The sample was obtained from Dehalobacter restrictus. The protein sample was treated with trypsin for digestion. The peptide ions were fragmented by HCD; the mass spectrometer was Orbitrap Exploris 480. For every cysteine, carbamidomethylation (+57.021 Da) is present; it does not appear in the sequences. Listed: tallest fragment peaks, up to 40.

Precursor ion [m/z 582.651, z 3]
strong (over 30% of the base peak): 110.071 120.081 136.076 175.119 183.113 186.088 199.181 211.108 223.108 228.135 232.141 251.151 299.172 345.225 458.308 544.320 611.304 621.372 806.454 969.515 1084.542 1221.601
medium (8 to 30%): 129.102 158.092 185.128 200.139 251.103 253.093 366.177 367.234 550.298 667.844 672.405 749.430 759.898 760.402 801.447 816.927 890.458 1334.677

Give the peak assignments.
imm. H = 110.071, imm. Y = 136.076, y1-NH3 = 158.092, y1 = 175.119, AI internal = 185.128, NA internal = 186.088, a2 = 200.139, b2-NH3 = 211.108, b2 = 228.135, y2 = 232.141, LH internal = 251.151, HD internal = 253.093, b3 = 299.172, y3 = 345.225, LHD internal = 366.177, y4 = 458.308, y10^2 = 611.304, y5 = 621.372, y11^2 = 667.844, y6 = 749.430, b7-NH3 = 760.402, y7 = 806.454, y14^2 = 816.927, y8 = 969.515, y9 = 1084.542, y10 = 1221.601, y11 = 1334.677

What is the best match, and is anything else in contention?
{"LNAILHDYGQYIIGR": "99%"}

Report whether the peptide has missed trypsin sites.
Missed cleavages: none.